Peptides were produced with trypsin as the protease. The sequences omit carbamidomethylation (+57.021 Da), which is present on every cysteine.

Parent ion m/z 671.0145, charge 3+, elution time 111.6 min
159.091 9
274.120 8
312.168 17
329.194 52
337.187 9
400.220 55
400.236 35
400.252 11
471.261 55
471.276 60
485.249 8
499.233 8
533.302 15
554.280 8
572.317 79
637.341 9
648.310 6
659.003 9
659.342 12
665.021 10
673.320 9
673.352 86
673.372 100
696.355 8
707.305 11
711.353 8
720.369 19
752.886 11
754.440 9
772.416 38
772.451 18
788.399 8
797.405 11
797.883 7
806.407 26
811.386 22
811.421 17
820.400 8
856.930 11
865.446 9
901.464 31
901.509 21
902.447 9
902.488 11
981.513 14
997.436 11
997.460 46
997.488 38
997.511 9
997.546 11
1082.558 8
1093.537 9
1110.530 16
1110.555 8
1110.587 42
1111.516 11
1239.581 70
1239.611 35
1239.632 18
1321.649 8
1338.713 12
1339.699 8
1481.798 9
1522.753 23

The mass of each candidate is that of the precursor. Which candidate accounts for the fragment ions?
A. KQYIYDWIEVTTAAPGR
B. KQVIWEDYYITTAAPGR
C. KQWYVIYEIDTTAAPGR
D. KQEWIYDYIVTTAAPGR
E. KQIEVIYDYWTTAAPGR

KQYIYDWIEVTTAAPGR, choice A.

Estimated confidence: 0.99
Assigned peaks: 159.091: imm(W); 312.168: y3-NH3; 329.194: y3; 337.187: y7++; 400.236: y4; 471.261: y5; 499.233: b7++; 533.302: b4; 572.317: y6; 665.021: precursor-H2O+++; 673.372: y7; 711.353: b11-H2O++; 720.369: b11++; 797.405: b13-H2O++; 797.883: b13-NH3++; 806.407: b13++; 811.386: b6; 901.464: y9; 997.488: b7; 997.546: y10-NH3; 1093.537: b8-NH3; 1110.555: b8; 1239.611: b9; 1321.649: b10-NH3; 1522.753: b12-H2O